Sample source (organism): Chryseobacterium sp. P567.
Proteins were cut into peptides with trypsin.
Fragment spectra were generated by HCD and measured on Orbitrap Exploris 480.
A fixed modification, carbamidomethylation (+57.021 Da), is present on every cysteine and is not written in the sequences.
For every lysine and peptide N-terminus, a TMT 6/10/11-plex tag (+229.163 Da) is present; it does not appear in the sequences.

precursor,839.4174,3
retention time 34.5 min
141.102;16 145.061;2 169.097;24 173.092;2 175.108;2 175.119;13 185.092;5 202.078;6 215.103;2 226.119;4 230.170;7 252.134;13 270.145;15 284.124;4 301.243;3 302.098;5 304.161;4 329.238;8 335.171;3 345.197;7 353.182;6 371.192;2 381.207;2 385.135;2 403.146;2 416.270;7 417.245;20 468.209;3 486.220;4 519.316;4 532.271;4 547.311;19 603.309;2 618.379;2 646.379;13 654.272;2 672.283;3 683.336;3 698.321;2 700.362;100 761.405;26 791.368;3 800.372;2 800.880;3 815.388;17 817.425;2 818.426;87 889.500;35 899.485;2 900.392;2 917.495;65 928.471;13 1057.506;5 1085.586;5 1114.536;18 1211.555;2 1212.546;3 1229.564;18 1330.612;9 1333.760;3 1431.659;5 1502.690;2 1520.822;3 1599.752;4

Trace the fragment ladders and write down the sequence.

The 3+ precursor ion, m/z 839.4174, has neutral mass 2515.230 Da.

y series, read from the C-terminus, starting from water plus a proton (19.018):
y1 175.119: +156.101 = R
y2 304.161: +129.042 = E
y3 417.245: +113.084 = L/I
y4 532.271: +115.026 = D
y5 603.309: +71.038 = A
y6 700.362: +97.053 = P
y7 815.388: +115.026 = D
y8 928.471: +113.083 = L/I
y9 1057.506: +129.035 = E
y10 1114.536: +57.030 = G
y11 1229.564: +115.028 = perhaps D
y12 1330.612: +101.048 = T
y13 1431.659: +101.047 = T
y14 1502.690: +71.031 = A
y15 1599.752: +97.062 = P
Gap between the last y ion and the whole peptide (MH+): 916.49 = residues left unassigned

b series (read from the N-terminus; start 1.007, a proton):
b1 329.238: +328.231 = V with the terminal +229.16
b2 416.270: +87.032 = S
b3 547.311: +131.041 = M
b4 646.379: +99.068 = V
b5 761.405: +115.026 = D
b6 818.426: +57.021 = G
b7 917.495: +99.069 = V
b9 1085.586: +168.091 = a gap, perhaps A + P

Partial sequence: VSMVDGVPATT(115.028 Da)GELDPADLER. Mass does not tell L from I, so L stands for either.

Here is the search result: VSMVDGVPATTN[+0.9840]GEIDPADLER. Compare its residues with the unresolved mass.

- N[+0.9840]: calculated 115.027, observed 115.028
Total: 2515.231 Da calculated, 2515.230 Da from the precursor.

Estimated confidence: 99%
Matched peaks: y1 at 175.119, y2 at 304.161, y3 at 417.245, y4 at 532.271, y5 at 603.309, y6 at 700.362, y7 at 815.388, y8 at 928.471, y9 at 1057.506, y10 at 1114.536, y11 at 1229.564, y12 at 1330.612, y13 at 1431.659, y14 at 1502.690, y15 at 1599.752, y15(2+) at 800.372, b1 at 329.238, b2 at 416.270, b3 at 547.311, b4 at 646.379, b5 at 761.405, b6 at 818.426, b7 at 917.495, b9 at 1085.586, y6-NH3 at 683.336, y11-H2O at 1211.555, y11-NH3 at 1212.546, y15-H2O(2+) at 791.368, b7-H2O at 899.485, a1 at 301.243, a3 at 519.316, a7 at 889.500, internal-PA-CO at 141.102, internal-PA at 169.097, internal-AT at 173.092, internal-VD at 215.103, internal-PAT-H2O at 252.134, internal-PAT at 270.145, internal-DPA at 284.124, internal-N[+0.9840]GE at 302.098, internal-VDGV at 371.192, internal-TN[+0.9840]GE at 403.146, internal-PATTN[+0.9840] at 486.220, whole tag at 230.170, y15(2+) 13C at 800.880